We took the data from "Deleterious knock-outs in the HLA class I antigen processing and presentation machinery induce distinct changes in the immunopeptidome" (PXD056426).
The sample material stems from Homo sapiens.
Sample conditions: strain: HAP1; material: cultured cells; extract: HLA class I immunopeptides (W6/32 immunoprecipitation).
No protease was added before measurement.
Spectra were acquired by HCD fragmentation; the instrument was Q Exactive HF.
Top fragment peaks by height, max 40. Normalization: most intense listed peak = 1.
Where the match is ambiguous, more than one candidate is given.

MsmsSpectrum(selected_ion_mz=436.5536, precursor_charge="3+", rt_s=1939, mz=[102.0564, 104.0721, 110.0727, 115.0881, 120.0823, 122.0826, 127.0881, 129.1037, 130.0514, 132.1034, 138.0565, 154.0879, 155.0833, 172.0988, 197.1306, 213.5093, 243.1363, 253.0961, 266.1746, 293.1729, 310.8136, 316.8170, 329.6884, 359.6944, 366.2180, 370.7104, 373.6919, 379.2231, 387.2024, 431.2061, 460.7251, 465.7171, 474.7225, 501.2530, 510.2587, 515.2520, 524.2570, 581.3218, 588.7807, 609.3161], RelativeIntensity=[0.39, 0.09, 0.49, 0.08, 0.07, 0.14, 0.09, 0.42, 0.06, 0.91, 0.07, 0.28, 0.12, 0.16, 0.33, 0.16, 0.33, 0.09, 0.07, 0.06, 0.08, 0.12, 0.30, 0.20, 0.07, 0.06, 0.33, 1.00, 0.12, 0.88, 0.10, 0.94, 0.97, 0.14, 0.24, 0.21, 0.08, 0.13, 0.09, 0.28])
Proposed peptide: REHSVHDSVEL (0.99)
Elemental formula: C54H86N18O20; Monoisotopic mass: 1306.6266 Da; Mass error: +9.5 ppm; Cleavages seen: 6 of 10; Source protein: Sentrin-specific protease 1 (SENP1, Q9P0U3); Location: 378-388; Observed mass: 1306.639 Da; Order not shown by the fragments: R1-V5
Peak assignments: 102.0564 E immonium; 110.0727 H immonium; 132.1034 y1; 243.1363 y2-H2O; 253.0961 HD internal; 373.6919 b6 2+; 431.2061 b7 2+; 465.7171 b8-H2O 2+; 474.7225 b8 2+; 515.2520 b9-H2O 2+; 524.2570 b9 2+; 581.3218 a5; 588.7807 b10 2+; 609.3161 b5